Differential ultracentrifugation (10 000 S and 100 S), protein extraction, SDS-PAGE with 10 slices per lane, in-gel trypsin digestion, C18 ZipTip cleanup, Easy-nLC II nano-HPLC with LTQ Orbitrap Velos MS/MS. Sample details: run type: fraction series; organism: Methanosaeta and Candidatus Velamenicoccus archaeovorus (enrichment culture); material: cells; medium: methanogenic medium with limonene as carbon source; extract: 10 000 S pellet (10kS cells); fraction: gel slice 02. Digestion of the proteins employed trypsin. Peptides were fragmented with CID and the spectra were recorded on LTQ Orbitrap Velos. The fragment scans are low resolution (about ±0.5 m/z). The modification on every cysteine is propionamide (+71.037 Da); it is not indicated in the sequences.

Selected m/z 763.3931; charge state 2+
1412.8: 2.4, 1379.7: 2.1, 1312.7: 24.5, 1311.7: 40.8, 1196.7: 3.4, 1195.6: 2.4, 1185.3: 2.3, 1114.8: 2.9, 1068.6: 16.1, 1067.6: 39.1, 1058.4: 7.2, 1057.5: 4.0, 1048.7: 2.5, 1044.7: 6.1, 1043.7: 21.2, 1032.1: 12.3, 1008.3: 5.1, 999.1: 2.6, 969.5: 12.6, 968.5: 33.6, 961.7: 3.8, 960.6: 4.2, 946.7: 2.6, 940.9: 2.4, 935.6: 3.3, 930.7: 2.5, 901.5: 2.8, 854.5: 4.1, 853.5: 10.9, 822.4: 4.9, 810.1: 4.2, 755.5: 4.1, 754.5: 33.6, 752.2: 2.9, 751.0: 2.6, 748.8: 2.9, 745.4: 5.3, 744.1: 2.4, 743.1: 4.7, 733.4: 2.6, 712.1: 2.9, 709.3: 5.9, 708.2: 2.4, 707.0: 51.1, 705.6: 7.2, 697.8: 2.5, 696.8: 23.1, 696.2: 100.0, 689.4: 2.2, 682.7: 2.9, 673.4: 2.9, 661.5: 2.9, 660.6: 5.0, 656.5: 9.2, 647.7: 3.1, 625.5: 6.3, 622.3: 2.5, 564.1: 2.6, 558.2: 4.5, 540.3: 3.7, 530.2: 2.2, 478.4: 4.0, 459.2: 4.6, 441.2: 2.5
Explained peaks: 478.4 is y4 | 625.5 is y5 +F | 853.5 is y7 +VE | 968.5 is y8 +D | 1067.6 is y9 +V | 1196.7 is y10 +E | 1311.7 is y11 +N[Deamidated] | 656.5 is y11 2+ | 1412.8 is y12 +T | 707.0 is y12 2+ | 459.2 is b4 | 673.4 is b6 +VD | 901.5 is b8 +VE | 1195.6 is b10 +FF | 1379.7 is b12 +AL | 441.2 is b4-H2O | 540.3 is b5-H2O | 530.2 is a5 | 854.5 is y7 isotope | 969.5 is y8 isotope | 1068.6 is y9 isotope | 1312.7 is y11 isotope
Rank 1: ITN[Deamidated]EVDVEFFALK, 99%
Error: +0.3 ppm | Cleavages seen: 10 of 12 | Residues the ladder does not order: V7-E8, A11-L12